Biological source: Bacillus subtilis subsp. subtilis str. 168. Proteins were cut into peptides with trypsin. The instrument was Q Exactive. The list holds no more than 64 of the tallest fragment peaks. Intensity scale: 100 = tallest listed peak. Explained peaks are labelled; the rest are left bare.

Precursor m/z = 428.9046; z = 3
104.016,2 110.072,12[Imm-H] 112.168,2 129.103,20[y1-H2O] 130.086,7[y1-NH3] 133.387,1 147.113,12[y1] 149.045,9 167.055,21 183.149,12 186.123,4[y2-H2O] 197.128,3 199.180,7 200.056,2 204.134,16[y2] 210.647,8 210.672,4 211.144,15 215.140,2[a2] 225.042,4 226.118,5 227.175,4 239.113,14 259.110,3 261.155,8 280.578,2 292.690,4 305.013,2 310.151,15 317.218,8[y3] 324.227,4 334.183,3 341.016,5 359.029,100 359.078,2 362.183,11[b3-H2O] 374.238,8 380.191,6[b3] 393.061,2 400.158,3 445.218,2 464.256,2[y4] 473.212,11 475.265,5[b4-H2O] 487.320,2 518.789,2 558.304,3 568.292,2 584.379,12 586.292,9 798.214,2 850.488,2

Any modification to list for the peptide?
Affirmative: oxidation on M8.

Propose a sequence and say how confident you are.
ELHLLNTM[+15.9949]LGK
Confidence in the match: 99%

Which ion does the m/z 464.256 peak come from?
What appears at m/z 464.256 is y4, namely the last 4 residues (MLGK), charge 1+.

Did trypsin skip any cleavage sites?
No, none.